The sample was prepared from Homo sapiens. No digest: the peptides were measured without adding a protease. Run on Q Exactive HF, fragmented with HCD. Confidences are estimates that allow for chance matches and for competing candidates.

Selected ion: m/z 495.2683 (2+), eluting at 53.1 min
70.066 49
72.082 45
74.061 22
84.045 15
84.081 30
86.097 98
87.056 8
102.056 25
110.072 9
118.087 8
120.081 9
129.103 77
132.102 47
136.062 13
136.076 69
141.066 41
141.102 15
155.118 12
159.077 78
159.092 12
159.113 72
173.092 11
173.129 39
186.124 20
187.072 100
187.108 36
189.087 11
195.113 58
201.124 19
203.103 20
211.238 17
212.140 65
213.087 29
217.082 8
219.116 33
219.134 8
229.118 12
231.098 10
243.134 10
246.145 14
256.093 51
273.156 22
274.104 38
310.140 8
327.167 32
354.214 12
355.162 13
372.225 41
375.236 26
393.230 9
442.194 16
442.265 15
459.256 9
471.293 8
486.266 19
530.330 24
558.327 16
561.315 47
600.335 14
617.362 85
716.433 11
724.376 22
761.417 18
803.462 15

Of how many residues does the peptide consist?
Peptide length = 10 residues.

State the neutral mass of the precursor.
Taking the proton mass 1.00728 off the m/z and then multiplying by 2 gives 988.522 Da.

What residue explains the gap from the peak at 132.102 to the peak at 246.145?
Gap: 114.043 | Match: asparagine (N) | Residue mass: 114.043

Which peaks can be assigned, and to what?
132.102  y1 +L
246.145  y2 +N
530.330  y5 +GKV
617.362  y6 +S
716.433  y7 +V
803.462  y8 +S
187.072  b2 +GE
274.104  b3 +S
229.118  y2-NH3
600.335  y6-NH3
393.230  y8-H2O(2+)
256.093  b3-H2O
355.162  b4-H2O
442.194  b5-H2O
159.077  a2
486.266  precursor-H2O(2+)
273.156  int SGK
372.225  int VSGK
72.082  immonium V
84.045  immonium E-H2O
84.081  immonium K-NH3
86.097  immonium L/I
87.056  immonium N
102.056  immonium E

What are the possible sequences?
GESVSGKVNL
Assignment confidence: confident

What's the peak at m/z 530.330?
The annotation at m/z 530.330 is y5, which stands for the last 5 residues (GKVNL), charge 1+.

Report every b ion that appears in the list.
b2 and b3.